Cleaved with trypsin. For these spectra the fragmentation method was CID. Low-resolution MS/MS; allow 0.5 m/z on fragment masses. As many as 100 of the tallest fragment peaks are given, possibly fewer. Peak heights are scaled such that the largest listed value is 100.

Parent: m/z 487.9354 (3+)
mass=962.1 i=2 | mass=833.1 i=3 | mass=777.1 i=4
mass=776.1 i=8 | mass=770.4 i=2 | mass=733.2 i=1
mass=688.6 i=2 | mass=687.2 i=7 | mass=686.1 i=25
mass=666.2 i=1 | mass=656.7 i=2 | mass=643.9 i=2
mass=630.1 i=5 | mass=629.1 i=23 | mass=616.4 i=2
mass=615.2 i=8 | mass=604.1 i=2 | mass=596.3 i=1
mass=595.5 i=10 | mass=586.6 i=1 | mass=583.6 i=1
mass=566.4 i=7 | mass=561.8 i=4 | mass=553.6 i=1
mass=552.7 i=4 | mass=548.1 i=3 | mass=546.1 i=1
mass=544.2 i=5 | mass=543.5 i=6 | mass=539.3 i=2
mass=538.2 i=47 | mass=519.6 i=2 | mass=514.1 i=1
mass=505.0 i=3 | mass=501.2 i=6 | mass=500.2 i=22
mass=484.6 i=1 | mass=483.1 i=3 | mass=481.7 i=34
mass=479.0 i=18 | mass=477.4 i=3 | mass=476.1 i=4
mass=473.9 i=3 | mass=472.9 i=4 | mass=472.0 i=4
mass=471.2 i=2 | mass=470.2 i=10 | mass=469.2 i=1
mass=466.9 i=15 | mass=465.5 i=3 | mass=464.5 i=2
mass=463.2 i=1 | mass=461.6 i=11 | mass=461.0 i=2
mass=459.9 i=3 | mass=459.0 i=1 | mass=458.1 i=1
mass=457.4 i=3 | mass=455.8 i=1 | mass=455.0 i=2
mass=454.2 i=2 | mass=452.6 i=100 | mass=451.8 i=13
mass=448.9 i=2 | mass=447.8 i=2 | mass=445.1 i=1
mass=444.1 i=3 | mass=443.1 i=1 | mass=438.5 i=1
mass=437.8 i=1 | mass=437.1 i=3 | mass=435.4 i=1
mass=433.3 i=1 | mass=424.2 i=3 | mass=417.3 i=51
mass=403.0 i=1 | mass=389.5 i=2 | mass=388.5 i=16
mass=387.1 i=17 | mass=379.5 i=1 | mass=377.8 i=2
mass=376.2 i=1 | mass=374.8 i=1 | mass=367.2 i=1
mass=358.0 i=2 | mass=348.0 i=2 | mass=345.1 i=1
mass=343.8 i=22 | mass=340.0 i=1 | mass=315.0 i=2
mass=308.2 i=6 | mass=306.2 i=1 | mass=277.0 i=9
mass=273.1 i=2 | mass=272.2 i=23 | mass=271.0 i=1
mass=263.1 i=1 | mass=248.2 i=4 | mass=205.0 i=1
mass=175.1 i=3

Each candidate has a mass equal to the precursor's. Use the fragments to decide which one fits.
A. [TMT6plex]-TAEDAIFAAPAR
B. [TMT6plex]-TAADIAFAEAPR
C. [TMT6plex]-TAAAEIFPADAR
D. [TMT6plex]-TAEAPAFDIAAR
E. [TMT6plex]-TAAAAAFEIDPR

Answer: E
Matched ions (b and y): 2 for A, 7 for B, 5 for C, 4 for D and 17 for E.

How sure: 99%
Fragment annotation:
175.1,y1
272.2,y2
387.1,y3
500.2,y4
629.1,y5
776.1,y6
388.5,y6++
424.2,y7++
459.9,y8++
566.4,y11++
544.2,b4
615.2,b5
686.1,b6
343.8,b6++
417.3,b7++
481.7,b8++
538.2,b9++
595.5,b10++
483.1,y4-NH3
501.2,y4 iso1
616.4,b5 iso1
630.1,y5 iso1
687.2,b6 iso1
777.1,y6 iso1